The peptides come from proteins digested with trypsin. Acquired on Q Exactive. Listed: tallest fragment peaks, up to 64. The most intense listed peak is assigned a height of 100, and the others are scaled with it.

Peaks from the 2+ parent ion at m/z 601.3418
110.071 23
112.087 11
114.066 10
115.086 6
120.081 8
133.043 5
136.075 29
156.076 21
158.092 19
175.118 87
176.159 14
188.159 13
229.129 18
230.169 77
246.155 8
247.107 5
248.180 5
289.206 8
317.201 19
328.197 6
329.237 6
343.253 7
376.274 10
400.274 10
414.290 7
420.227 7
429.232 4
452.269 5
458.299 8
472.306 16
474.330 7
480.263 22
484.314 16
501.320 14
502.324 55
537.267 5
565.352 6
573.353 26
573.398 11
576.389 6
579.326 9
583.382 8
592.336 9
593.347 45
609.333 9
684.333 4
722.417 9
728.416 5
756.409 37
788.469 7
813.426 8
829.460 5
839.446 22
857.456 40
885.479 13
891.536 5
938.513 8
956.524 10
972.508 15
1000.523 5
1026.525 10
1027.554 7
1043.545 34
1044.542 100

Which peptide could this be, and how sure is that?
[TMT6plex]-SYLYTVAR
Confidence in the match: very high

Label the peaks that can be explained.
imm. R-NH3 at 112.087 | imm. Y at 136.075 | y1-NH3 at 158.092 | y1 at 175.118 | y2-NH3 at 229.129 | whole tag at 230.169 | y2 at 246.155 | a1 at 289.206 | b1 at 317.201 | y3-NH3 at 328.197 | a2 at 452.269 | b2 at 480.263 | a3 at 565.352 | precursor-H2O++ at 592.336 | b3 at 593.347 | y5 at 609.333 | y6 at 722.417 | a4 at 728.416 | b4 at 756.409 | a5 at 829.460 | b5-H2O at 839.446 | b5 at 857.456 | y7 at 885.479 | b6-H2O at 938.513 | b6 at 956.524 | b7 at 1027.554